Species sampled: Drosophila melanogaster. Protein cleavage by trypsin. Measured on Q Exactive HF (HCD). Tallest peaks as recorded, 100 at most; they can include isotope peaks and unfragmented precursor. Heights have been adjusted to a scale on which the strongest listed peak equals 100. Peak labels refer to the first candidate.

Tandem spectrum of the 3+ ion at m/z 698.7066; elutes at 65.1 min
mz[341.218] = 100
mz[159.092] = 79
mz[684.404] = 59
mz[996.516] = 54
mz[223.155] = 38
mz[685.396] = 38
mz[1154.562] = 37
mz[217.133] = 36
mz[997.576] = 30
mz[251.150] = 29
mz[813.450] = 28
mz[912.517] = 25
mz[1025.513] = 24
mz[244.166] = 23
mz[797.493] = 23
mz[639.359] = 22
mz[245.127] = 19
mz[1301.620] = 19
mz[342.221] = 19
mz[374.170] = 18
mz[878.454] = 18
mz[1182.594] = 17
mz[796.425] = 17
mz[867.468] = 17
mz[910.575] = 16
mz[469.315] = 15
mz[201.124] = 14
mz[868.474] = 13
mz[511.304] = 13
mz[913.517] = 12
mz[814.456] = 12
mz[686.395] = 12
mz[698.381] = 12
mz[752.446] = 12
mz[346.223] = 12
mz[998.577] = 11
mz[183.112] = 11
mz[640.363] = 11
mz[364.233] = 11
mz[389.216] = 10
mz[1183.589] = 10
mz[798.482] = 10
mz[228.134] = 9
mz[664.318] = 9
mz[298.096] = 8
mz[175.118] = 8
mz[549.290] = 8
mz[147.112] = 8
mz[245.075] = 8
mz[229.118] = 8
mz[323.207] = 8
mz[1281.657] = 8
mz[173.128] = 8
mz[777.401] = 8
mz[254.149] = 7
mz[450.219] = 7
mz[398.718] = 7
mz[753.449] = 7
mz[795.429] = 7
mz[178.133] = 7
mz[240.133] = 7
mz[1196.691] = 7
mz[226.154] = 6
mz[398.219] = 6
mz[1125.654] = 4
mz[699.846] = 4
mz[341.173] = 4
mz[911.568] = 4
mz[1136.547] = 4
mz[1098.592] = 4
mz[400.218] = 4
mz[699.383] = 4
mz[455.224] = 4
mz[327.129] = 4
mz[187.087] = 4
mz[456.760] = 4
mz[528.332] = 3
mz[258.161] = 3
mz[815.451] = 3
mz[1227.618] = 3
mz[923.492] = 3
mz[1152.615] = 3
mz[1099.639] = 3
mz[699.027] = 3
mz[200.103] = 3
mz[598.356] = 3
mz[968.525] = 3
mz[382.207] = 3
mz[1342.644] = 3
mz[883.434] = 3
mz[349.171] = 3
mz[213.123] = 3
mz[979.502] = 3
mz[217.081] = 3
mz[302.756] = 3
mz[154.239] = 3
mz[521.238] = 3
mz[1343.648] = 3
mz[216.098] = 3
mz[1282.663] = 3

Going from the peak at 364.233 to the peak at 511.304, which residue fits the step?
The gap amounts to 147.071; the matching residue is phenylalanine (F) at residue mass 147.068.

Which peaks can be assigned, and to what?
y1 (147.112) | y2 (244.166) | y3 (341.218) | y4 (469.315) | y5 (598.356) | y6 (685.396) | y7 (813.450) | y8 (912.517) | y8++ (456.760) | y9 (1098.592) | y10 (1227.618) | y11 (1342.644) | b2 (251.150) | b3 (364.233) | b4 (511.304) | b5 (639.359) | b6 (752.446) | b7 (867.468) | b8 (996.516) | b9 (1182.594) | b10 (1281.657) | y2-H2O (226.154) | y3-H2O (323.207) | y7-H2O (795.429) | y7-NH3 (796.425) | y7-H2O++ (398.219) | y7-NH3++ (398.718) | b3-H2O (346.223) | b8-NH3 (979.502) | a2 (223.155) | a8 (968.525) | internal-LD-CO (201.124) | internal-QS (216.098) | internal-SE (217.081) | internal-VQ (228.134) | internal-LD (229.118) | internal-DE (245.075) | internal-LFQ (389.216) | imm(W) (159.092) | y3 isotope (342.221) | b5 isotope (640.363) | y6 isotope (686.395) | b6 isotope (753.449) | y7 isotope (814.456) | b7 isotope (868.474) | y8 isotope (913.517) | b9 isotope (1183.589) | b10 isotope (1282.663) | y11 isotope (1343.648)

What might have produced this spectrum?
HILFQLDEWVQSEKPPK
ID confidence: 0.99
Alternative assignments: none found

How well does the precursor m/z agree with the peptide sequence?
The calculated m/z comes out at 698.7055, for an error of +1.6 ppm.

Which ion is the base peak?
The signal at m/z 341.218 is annotated y3: the last 3 residues (PPK), charge 1+.

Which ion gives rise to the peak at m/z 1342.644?
The ion at m/z 1342.644 is y11, corresponding to the last 11 residues (DEWVQSEKPPK), charge 1+.